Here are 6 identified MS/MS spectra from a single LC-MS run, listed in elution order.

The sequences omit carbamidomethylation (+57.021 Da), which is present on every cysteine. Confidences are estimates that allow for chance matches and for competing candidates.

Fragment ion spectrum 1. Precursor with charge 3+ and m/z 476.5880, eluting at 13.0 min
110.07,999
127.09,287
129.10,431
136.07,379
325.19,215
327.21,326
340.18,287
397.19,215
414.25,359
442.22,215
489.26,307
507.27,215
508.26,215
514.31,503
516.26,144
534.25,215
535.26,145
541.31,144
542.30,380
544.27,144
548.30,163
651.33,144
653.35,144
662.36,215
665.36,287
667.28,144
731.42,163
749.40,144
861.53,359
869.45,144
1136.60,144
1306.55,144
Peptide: RVASQHSYPLNR 0.90
Protein: Protein chibby homolog 2 (Cby2, Q32MG2)
Position in protein: 82-93
Taxon: Mus musculus
Observed mass: 1426.742 Da
Residues the ladder does not order: R1-S4, Y8-R12
Peak assignments: 662.36 -> y5 | 749.40 -> y6 +S | 414.25 -> b4 | 542.30 -> b5 +Q | 340.18 -> b6++ +H | 514.31 -> a5 | 325.19 -> internal-PLN | 110.07 -> imm(H)

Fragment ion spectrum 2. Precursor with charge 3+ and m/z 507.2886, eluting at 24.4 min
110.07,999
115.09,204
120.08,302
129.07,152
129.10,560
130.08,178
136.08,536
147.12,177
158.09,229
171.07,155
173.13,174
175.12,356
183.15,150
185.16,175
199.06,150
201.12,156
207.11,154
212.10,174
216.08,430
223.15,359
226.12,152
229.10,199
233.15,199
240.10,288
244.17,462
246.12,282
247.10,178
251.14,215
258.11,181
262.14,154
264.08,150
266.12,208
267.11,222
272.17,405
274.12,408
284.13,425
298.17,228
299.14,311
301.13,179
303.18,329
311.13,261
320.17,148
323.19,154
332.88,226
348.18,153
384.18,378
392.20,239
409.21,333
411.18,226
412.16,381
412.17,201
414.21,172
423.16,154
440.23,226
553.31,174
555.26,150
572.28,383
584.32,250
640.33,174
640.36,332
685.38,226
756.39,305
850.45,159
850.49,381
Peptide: QYHIKPLSLHQR 0.99
Protein: BBSome complex member BBS7 (Bbs7, Q8K2G4)
Position in protein: 485-496
Taxon: Mus musculus
Observed mass: 1518.844 Da
Residues the ladder does not order: Q1-K5, P6-L7
Peak assignments: 175.12 -> y1 +R | 303.18 -> y2 +Q | 440.23 -> y3 +H | 553.31 -> y4 +L | 640.36 -> y5 +S | 850.49 -> y7 +PL | 158.09 -> y1-NH3 | 274.12 -> b2-H2O | 411.18 -> b3-H2O | 412.16 -> b3-NH3 | 298.17 -> internal-PLS | 110.07 -> imm(H) | 136.08 -> imm(Y)

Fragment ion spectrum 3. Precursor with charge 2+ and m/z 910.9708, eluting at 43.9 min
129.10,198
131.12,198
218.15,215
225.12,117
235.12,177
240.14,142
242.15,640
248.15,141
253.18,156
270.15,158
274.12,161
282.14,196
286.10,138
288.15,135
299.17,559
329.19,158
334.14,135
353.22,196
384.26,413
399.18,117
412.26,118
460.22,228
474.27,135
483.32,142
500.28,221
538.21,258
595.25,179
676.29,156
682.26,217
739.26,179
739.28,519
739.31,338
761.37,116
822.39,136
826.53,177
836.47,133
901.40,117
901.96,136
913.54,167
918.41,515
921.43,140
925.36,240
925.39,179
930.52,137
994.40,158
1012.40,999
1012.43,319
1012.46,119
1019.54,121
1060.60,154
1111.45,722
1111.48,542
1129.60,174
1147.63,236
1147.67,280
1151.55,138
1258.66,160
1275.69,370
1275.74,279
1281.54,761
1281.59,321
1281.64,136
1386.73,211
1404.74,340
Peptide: SSLEEQSFSRPLLEAK 0.99
Protein: RIMS-binding protein 3 (Rimbp3, Q3V0F0)
Position in protein: 961-976
Taxon: Mus musculus
Observed mass: 1819.927 Da
Residues the ladder does not order: S1-E4, P11-E14, A15-K16
Peak assignments: 218.15 -> y2 +AK | 826.53 -> y7 | 913.54 -> y8 +S | 1060.60 -> y9 +F | 1147.63 -> y10 +S | 1275.69 -> y11 +Q | 1404.74 -> y12 +E | 1151.55 -> b10 | 129.10 -> y1-H2O | 329.19 -> y3-H2O | 1258.66 -> y11-NH3 | 1386.73 -> y12-H2O | 270.15 -> b3-H2O | 399.18 -> b4-H2O | 901.96 -> precursor-H2O++

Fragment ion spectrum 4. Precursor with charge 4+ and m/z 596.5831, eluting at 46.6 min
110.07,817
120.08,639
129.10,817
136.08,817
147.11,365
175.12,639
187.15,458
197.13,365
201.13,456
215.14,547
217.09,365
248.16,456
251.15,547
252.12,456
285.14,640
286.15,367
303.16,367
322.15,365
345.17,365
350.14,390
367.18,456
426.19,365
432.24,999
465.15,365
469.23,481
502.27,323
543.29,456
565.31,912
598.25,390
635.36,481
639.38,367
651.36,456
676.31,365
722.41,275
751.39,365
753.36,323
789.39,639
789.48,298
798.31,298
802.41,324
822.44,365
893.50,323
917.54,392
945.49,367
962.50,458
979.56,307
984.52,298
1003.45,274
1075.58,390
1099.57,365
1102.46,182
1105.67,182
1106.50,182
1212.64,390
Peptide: VPRPDGKPDHLGLLVLDEPSTK 0.90
Protein: Intraflagellar transport protein 46 homolog (Ift46, Q9DB07)
Position in protein: 116-137
Taxon: Mus musculus
Observed mass: 2382.303 Da
Residues the ladder does not order: V1-D5, G6-D9, G12-V15, D17-E18, P19-S20
Peak assignments: 147.11 -> y1 +K | 248.16 -> y2 +T | 432.24 -> y4 +PS | 676.31 -> y6 +DE | 789.39 -> y7 +L | 565.31 -> b5 | 962.50 -> b9 | 1099.57 -> b10 +H | 1212.64 -> b11 +L | 651.36 -> b18+++ | 129.10 -> y1-H2O | 543.29 -> y5-H2O | 984.52 -> y9-NH3 | 303.16 -> b6-NH3++ | 945.49 -> b9-NH3 | 350.14 -> internal-PDH | 110.07 -> imm(H)

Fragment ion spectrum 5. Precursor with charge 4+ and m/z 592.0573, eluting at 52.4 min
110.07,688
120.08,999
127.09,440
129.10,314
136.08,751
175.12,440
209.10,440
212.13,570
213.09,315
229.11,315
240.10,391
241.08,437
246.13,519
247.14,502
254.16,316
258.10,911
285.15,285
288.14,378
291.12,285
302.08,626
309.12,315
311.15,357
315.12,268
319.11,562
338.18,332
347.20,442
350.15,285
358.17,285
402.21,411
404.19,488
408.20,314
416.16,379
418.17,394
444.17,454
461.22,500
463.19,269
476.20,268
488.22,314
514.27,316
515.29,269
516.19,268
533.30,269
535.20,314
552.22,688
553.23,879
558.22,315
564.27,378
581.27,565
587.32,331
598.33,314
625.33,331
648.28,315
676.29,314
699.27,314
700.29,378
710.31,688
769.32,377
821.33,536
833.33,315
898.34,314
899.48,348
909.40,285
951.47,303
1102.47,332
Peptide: KYFHVQLQLEQLQEENYR 0.90
Protein: Protein Hook homolog 1 (Hook1, Q8BIL5)
Position in protein: 246-263
Taxon: Mus musculus
Observed mass: 2364.200 Da
Residues the ladder does not order: K1-Q6, L7-Q11, L12-Q13, E15-N16
Peak assignments: 175.12 -> y1 +R | 338.18 -> y2 +Y | 581.27 -> y4 +EN | 710.31 -> y5 +E | 951.47 -> y7 +LQ | 402.21 -> b6++ | 821.33 -> y6-NH3 | 899.48 -> b7-NH3 | 514.27 -> b8-NH3++ | 110.07 -> imm(H) | 120.08 -> imm(F) | 136.08 -> imm(Y)

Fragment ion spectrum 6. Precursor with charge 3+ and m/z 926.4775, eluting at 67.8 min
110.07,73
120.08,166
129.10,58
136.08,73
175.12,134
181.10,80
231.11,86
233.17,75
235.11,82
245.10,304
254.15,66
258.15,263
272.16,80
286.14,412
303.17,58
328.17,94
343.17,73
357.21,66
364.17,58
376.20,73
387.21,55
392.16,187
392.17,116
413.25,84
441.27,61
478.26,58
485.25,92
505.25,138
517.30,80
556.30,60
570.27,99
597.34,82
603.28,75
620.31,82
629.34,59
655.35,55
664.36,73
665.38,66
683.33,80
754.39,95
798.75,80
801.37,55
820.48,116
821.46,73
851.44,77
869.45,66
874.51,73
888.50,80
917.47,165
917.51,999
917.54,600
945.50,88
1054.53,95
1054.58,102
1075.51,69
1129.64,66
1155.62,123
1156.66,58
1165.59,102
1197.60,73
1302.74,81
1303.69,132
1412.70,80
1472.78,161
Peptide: DGLVPM(+15.99)FINTNSGLFTHPGVFTLGAR 0.90
Protein: Endoplasmic reticulum mannosyl-oligosaccharide 1,2-alpha-mannosidase (Man1b1, A2AJ15)
Position in protein: 395-420
Taxon: Mus musculus
Observed mass: 2776.411 Da
Residues the ladder does not order: D1-L3, V4-S12, G13-F15, G19-F21, T22-L23, G24-A25
Peak assignments: 175.12 -> y1 +R | 303.17 -> y3 +GA | 517.30 -> y5 +TL | 820.48 -> y8 +GVF | 917.51 -> y9 +P | 1054.58 -> y10 +H | 1155.62 -> y11 +T | 1472.78 -> y14 +GLF | 286.14 -> b3 +DGL | 258.15 -> a3 | 254.15 -> internal-PGV | 392.16 -> internal-PM(+15.99)F | 110.07 -> imm(H) | 120.08 -> imm(F)

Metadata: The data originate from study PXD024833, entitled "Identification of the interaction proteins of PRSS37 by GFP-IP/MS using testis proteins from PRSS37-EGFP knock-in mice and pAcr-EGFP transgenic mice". The sample was taken from Mus musculus. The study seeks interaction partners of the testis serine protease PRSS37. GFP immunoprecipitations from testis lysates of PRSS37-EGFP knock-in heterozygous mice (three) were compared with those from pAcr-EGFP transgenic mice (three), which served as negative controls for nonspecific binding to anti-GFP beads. Sample conditions: material: testis; genotype: PRSS37-EGFP knock-in heterozygous; extract: anti-GFP immunoprecipitation. Digestion: trypsin. The spectra were recorded on TripleTOF 5600.